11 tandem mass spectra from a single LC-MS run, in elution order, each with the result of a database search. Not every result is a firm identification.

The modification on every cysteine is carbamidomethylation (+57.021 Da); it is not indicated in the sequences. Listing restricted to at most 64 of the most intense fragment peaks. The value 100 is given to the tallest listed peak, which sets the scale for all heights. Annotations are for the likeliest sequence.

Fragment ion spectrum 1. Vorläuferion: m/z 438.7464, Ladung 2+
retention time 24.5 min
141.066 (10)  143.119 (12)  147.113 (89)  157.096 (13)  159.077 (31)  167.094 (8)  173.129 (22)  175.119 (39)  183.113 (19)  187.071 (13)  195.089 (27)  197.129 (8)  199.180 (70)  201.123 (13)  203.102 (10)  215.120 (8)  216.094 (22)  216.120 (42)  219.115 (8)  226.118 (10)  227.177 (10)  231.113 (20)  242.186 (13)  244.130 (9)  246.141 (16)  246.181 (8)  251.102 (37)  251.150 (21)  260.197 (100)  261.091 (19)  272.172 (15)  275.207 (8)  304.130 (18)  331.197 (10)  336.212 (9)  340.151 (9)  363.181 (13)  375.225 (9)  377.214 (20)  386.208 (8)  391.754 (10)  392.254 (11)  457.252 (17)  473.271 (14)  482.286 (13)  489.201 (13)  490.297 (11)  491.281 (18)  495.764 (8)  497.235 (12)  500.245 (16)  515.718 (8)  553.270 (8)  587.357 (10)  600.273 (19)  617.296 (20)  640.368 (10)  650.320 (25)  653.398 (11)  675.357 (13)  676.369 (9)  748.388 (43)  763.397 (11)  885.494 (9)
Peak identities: nothing assigned
Best match: unassigned

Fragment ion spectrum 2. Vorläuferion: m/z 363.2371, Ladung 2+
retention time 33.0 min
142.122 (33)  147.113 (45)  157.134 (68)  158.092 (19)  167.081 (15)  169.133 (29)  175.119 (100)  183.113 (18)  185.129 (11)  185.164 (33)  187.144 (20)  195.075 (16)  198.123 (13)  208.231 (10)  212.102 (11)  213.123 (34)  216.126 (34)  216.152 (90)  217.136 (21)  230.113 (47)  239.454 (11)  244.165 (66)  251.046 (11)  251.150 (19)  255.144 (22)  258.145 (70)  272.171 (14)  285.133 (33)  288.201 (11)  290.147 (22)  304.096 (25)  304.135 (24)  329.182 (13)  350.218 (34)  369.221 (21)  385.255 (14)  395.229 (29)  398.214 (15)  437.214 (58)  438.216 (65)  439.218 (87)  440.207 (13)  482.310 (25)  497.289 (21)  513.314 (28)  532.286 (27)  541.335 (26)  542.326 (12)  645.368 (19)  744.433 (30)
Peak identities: nothing assigned
Best match: unidentified

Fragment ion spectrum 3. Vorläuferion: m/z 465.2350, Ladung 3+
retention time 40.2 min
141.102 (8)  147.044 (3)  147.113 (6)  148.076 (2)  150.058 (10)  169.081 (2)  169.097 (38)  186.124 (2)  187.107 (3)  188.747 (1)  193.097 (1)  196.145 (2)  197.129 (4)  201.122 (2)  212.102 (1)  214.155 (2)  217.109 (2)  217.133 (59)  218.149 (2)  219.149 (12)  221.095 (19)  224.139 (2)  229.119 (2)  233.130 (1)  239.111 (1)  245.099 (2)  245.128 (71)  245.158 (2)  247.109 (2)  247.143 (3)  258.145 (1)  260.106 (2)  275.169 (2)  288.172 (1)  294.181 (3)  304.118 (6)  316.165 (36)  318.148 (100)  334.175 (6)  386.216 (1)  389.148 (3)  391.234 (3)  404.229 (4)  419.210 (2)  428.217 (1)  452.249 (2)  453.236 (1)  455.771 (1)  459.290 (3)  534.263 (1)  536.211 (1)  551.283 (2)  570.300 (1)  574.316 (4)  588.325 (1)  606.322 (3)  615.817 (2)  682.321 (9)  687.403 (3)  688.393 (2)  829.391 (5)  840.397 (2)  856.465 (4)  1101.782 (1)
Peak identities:
  221.095 b(2)
  147.113 y(1)
  856.465 y(8)
  606.322 y(6)
  294.181 y(2)
  391.234 y(3)
  260.106 b(3)-H2O
  615.817 y(12)^2
  193.097 a(2)
Best match: YGGPYHIAGSPFK
Estimated confidence: 0.80
Other contenders: anything else (confidence 0.20)

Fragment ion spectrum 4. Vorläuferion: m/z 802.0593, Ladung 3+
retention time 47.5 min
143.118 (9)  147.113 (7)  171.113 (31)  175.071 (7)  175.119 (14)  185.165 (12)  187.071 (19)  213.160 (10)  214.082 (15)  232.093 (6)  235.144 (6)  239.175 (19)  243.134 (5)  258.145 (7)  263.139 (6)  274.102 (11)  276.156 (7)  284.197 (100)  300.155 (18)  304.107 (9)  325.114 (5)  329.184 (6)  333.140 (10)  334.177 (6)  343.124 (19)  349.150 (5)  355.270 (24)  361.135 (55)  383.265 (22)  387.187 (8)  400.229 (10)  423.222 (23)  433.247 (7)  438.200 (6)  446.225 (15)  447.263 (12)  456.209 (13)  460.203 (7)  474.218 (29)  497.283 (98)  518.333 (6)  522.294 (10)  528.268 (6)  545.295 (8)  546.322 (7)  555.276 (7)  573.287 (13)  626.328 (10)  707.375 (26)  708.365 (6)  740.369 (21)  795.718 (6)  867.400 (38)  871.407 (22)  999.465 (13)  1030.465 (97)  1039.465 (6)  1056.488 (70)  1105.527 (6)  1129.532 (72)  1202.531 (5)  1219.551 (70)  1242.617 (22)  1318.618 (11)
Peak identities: nothing assigned
Best match: no confident match
Part of the spectrum fits: VALVYGQMNEPPGAR, charge 2, m/z 801.41; its peaks: b(2) 171.113, y(1) 175.119, b(3) 284.197, b(4) 383.265, y(4) 400.229, y(5) 497.283, y(6) 626.328, y(7) 740.369, y(8) 871.407, y(9) 999.465, y(10) 1056.488, b(10) 1105.527, y(11) 1219.551, y(12) 1318.618

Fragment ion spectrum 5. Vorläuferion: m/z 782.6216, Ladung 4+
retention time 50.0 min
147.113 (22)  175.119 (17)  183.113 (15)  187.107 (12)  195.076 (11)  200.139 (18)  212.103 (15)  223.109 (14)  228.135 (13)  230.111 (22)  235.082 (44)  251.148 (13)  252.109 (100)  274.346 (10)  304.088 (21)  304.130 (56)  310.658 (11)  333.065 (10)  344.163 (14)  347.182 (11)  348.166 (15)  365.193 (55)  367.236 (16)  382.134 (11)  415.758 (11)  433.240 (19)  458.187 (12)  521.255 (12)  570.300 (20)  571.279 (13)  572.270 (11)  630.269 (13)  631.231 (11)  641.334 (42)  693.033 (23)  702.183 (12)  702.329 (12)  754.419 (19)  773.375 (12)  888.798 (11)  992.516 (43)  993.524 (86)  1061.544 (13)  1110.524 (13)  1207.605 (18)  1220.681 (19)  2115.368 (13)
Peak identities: nothing assigned
Best match: no peptide assigned

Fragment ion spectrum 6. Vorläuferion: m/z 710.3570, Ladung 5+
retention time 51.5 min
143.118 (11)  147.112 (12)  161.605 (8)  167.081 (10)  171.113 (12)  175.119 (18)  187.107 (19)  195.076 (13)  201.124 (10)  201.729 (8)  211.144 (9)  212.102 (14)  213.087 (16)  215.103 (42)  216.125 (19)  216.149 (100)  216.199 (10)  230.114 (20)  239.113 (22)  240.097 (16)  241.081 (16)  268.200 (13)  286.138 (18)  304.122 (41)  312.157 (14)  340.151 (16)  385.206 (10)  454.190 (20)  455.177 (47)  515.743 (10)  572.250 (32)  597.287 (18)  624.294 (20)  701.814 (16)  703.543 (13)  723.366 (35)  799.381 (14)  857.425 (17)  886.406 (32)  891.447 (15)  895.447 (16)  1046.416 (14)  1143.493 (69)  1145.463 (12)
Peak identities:
  1143.493 y(9)
  455.177 b(4)-NH3
  723.366 b(7)-H2O
  572.250 y(9)^2
  886.406 y(7)
  230.114 a(2)
  454.190 b(4)-H2O
  624.294 b(6)-H2O
  175.119 y(1)
  286.138 internal DVA
  241.081 b(2)-NH3
  240.097 b(2)-H2O
  340.151 b(3)-NH3
  799.381 y(6)
  385.206 internal VDVA
Best match: QEVDVAVHTPQRAPQQGVLTLHPCSYSTLCR
Estimated confidence: 0.60
Other contenders: anything else (confidence 0.40)

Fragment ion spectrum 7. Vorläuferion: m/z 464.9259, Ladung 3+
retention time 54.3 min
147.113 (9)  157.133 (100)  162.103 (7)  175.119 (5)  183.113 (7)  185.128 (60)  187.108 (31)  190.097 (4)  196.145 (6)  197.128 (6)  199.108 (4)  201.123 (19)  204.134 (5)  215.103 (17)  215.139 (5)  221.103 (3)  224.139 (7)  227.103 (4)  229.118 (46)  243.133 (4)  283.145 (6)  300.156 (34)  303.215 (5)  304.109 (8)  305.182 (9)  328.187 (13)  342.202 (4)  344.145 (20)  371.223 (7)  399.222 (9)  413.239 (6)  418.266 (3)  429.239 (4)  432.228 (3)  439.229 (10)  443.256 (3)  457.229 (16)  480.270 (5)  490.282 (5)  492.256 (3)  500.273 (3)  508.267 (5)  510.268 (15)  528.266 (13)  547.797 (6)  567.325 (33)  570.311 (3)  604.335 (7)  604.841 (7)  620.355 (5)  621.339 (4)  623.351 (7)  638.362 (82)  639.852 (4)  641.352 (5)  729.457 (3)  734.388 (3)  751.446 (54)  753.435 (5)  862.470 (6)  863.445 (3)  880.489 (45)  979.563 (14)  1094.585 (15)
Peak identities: nothing assigned
Best match: no confident match

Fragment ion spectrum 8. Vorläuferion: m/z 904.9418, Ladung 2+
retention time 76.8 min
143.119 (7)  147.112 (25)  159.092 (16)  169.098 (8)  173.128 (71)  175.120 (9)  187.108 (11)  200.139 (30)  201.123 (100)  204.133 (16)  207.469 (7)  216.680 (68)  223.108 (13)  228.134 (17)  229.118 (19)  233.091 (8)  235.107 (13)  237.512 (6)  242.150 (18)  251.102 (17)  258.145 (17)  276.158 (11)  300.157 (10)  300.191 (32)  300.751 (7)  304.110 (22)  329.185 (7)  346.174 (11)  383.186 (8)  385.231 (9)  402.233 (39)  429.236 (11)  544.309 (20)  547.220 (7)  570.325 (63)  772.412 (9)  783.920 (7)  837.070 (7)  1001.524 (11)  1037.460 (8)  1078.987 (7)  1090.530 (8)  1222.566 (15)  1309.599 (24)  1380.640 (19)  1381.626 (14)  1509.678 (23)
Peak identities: nothing assigned
Best match: no peptide assigned

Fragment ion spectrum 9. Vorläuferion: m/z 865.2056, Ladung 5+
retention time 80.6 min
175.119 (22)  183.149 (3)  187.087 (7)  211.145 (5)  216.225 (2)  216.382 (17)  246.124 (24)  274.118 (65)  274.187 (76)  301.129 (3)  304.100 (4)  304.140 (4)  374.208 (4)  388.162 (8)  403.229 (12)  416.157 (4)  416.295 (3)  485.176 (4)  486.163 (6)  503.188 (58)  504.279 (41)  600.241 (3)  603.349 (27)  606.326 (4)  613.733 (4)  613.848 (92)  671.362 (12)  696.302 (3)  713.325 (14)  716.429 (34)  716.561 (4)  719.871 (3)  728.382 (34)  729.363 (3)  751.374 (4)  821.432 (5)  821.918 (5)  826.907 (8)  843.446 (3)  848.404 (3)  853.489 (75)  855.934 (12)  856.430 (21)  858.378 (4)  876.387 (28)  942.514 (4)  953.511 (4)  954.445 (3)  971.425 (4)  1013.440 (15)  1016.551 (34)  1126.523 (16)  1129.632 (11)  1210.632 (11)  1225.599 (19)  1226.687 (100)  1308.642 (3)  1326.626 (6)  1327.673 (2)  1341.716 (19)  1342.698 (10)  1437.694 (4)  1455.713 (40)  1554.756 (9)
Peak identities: nothing assigned
Best match: not identified
Part of the spectrum fits: SWNDPLYHLVTEVR, charge 2, m/z 864.94; its peaks: y(1) 175.119, b(2) 274.118, y(2) 274.187, b(3) 388.162, y(3) 403.229, b(4) 503.188, y(4) 504.279, b(5) 600.241, y(5) 603.349, b(6) 713.325, y(6) 716.429, y(7) 853.489, b(7) 876.387, y(8) 1016.551, y(9) 1129.632, b(10) 1225.599, y(10) 1226.687, y(11) 1341.716, b(13) 1554.756

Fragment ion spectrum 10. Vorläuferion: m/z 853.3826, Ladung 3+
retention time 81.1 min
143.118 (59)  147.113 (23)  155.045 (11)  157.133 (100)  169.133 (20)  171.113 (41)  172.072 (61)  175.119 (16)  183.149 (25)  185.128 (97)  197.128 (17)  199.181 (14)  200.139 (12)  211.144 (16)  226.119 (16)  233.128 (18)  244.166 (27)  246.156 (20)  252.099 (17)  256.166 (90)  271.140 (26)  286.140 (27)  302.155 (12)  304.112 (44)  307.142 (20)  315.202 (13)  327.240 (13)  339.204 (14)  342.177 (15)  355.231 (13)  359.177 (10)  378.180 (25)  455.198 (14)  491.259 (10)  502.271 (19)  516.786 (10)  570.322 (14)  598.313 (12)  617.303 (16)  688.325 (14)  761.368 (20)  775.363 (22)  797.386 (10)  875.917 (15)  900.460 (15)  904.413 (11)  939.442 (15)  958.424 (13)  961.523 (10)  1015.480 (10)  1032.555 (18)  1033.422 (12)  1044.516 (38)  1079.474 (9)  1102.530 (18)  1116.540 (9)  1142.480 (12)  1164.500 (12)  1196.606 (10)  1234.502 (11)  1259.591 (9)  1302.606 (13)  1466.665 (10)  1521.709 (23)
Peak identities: nothing assigned
Best match: unknown

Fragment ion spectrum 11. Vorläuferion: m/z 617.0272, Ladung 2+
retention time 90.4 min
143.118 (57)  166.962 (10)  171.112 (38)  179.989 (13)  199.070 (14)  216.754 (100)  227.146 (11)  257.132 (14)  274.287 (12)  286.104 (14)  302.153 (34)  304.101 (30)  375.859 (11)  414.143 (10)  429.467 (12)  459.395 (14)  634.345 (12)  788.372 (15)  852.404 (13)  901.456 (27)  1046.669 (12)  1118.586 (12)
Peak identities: nothing assigned
Best match: unknown

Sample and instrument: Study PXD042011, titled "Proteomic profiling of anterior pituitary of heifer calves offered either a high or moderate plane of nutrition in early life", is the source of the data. Taxonomy: Bos taurus. Sample details: material: anterior pituitary; time: 21 weeks of age. Proteolytic enzyme: trypsin. Spectra were acquired by HCD fragmentation; the instrument was Q Exactive HF.